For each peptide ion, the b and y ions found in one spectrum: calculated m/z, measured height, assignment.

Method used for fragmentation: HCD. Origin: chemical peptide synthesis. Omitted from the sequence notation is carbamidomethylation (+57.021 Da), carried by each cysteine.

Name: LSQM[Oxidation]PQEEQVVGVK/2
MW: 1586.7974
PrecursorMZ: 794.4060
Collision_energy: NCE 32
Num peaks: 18
147.1128 10 y_1
201.1234 3 b_2
246.1812 3 y_2
303.2027 24 y_3
329.1819 23 b_3
402.2711 15 y_4
476.2173 20 b_4
501.3395 7 y_5
556.8010 22 y_10++
629.3981 7 y_6
630.3187 8 y_11++
758.4407 10 y_7
830.3713 1 b_7
887.4833 13 y_8
1015.5419 6 y_9
1087.4724 1 b_9
1112.5946 100 y_10
1259.6300 8 y_11

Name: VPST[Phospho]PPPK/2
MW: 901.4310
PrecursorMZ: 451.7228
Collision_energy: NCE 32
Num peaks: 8
147.1128 6 y_1
197.1284 7 b_2
244.1656 11 y_2
341.2183 13 y_3
402.1886 100 y_7++
438.2711 87 y_4
706.3171 26 y_6
803.3699 34 y_7

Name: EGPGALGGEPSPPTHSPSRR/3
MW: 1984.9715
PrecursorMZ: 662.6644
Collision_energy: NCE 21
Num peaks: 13
412.1827 12 b_5
517.7781 2 y_9++
525.2667 15 b_6
582.2882 4 b_7
609.8206 31 y_11++
674.3419 4 y_12++
702.8525 19 y_13++
731.3633 100 y_14++
768.3522 4 b_9
787.9053 71 y_15++
823.4239 13 y_16++
851.9346 4 y_17++
900.4610 4 y_18++

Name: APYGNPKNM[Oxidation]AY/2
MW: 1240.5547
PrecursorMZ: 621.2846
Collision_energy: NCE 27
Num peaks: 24
169.0972 34 b_2
182.0812 22 y_1
253.1183 13 y_2
332.1605 15 b_3
389.1819 13 b_4
400.1537 5 y_3
427.1973 1 y_7++
495.2291 27 b_9++
503.2249 45 b_5
514.1966 6 y_4
530.7477 47 b_10++
537.2397 8 y_9++
585.7661 100 y_10++
600.2776 2 b_6
642.2916 4 y_5
728.3726 6 b_7
739.3444 63 y_6
842.4155 4 b_8
853.3873 11 y_7
910.4088 31 y_8
989.4509 8 b_9
1060.4880 6 b_10
1073.4720 31 y_9
1170.5248 2 y_10

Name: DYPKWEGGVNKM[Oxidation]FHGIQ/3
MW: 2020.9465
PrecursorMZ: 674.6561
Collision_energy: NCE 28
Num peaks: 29
147.0764 91 y_1
260.1605 15 y_2
279.0975 24 b_2
317.1819 10 y_3
376.1503 3 b_3
438.7234 4 y_7++
454.2408 13 y_4
495.7449 12 y_8++
504.2453 1 b_4
545.2791 3 y_9++
573.7899 1 y_10++
601.3093 7 y_5
602.3006 19 y_11++
666.8219 16 y_12++
690.3246 6 b_5
748.3447 13 y_6
759.8616 53 y_13++
819.3672 6 b_6
823.9090 26 y_14++
853.3932 13 b_14++
872.4354 100 y_15++
876.4396 7 y_7
881.9039 15 b_15++
933.4101 7 b_8
938.4460 15 b_16++
990.4825 10 y_8
1032.4785 4 b_9
1146.5215 3 b_10
1203.5939 3 y_11

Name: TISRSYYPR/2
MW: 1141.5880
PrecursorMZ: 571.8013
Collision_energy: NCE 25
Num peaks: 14
175.1190 51 y_1
215.1390 63 b_2
272.1717 34 y_2
302.1711 7 b_3
421.2194 7 y_6++
435.2350 14 y_3
436.2191 6 b_7++
458.2722 28 b_4
464.7354 17 y_7++
598.2984 19 y_4
685.3304 57 y_5
708.3675 14 b_6
871.4308 100 b_7
968.4836 22 b_8

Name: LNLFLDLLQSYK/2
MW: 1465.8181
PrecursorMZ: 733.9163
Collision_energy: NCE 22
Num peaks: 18
147.1128 7 y_1
228.1343 79 b_2
310.1761 10 y_2
341.2183 56 b_3
397.2082 13 y_3
488.2867 40 b_4
525.2667 16 y_4
601.3708 24 b_5
620.3528 21 y_10++
638.3508 22 y_5
677.3743 9 y_11++
751.4349 7 y_6
829.4818 9 b_7
866.4618 100 y_7
979.5459 96 y_8
1070.6245 6 b_9
1126.6143 65 y_9
1239.6984 38 y_10

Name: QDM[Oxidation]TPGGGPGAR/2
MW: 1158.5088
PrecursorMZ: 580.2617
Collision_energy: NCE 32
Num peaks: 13
175.1190 3 y_1
244.0928 5 b_2
334.6774 18 y_8++
385.2012 2 y_9++
391.1282 5 b_3
400.2303 4 y_4
457.2518 5 y_5
492.1759 3 b_4
514.2732 6 y_6
668.3475 100 y_8
769.3951 13 y_9
916.4305 6 y_10
1031.4575 2 y_11

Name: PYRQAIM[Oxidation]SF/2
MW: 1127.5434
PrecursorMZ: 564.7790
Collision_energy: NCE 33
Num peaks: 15
166.0863 60 y_1
253.1183 48 y_2
261.1234 11 b_2
308.6637 28 b_5++
365.2057 34 b_6++
400.1537 14 y_3
438.7234 38 b_7++
482.2395 6 b_8++
545.2831 11 b_4
616.3202 64 b_5
729.4042 100 b_6
868.4346 26 y_7
876.4396 33 b_7
963.4717 9 b_8
1031.4979 13 y_8